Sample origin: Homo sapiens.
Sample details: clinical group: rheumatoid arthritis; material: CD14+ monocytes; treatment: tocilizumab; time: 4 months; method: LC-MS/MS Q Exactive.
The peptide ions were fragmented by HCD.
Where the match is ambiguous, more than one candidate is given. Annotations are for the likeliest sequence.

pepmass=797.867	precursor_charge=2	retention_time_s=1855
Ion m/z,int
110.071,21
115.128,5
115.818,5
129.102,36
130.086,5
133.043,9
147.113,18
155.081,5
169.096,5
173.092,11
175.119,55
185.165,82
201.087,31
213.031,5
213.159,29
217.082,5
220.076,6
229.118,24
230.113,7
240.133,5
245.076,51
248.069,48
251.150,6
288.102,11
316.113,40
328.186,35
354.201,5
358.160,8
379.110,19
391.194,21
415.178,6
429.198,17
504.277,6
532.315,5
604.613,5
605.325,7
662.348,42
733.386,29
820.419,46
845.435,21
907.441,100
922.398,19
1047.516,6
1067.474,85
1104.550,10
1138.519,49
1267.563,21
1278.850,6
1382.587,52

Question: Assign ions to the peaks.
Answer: 175.119 (y1); 391.194 (y3); 504.277 (y4); 605.325 (y5); 662.348 (y6); 733.386 (y7); 820.419 (y8); 907.441 (y9); 1067.474 (y10); 1138.519 (y11); 1267.563 (y12); 1382.587 (y13); 213.159 (b2); 328.186 (b3); 185.165 (a2); 173.092 (int EA-CO); 201.087 (int EA); 217.082 (int TD); 220.076 (int C(+57.02)S-CO); 229.118 (int LD); 230.113 (int AGT); 245.076 (int DE); 248.069 (int C(+57.02)S); 316.113 (int DEA); 358.160 (int LDE); 429.198 (int LDEA); 133.043 (immonium C(cam))

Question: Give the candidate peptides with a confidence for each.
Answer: VLDEAC(+57.02)SSAGTITDR
Assignment confidence: secure

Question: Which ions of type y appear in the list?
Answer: y1, y3, y4, y5, y6, y7, y8, y9, y10, y11, y12 and y13.